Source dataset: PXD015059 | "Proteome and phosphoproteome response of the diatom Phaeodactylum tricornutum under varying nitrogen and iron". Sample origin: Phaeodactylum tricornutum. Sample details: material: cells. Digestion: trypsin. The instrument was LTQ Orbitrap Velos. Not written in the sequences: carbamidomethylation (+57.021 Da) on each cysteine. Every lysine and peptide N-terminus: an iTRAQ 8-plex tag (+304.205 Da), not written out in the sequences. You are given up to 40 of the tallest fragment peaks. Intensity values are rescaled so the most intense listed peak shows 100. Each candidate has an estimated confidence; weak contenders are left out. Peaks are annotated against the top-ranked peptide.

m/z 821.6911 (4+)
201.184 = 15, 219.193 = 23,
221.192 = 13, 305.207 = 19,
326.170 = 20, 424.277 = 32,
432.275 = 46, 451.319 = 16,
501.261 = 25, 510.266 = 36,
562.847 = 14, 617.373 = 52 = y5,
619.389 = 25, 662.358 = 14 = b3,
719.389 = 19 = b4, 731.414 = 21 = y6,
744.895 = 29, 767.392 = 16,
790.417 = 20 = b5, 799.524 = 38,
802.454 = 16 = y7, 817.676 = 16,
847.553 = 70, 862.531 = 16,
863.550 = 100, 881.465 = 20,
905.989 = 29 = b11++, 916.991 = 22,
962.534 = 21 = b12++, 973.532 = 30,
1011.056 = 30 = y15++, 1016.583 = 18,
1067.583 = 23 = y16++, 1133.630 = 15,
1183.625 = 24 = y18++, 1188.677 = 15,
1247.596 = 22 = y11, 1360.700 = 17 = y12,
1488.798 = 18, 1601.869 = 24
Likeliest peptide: DLEGAQTMIDKIIDDTNANPVFVR
Confidence: 99%
Not ruled out: nothing close
Theoretical neutral mass: 3282.7380 Da | Matched intensity: 30% | Backbone bonds with an ion: 12 of 23 | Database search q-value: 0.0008 | Neutral mass: 3282.735 Da | Order taken from the database: D1-E3, T7-M8, D10-K11, D14-N17, P20-R24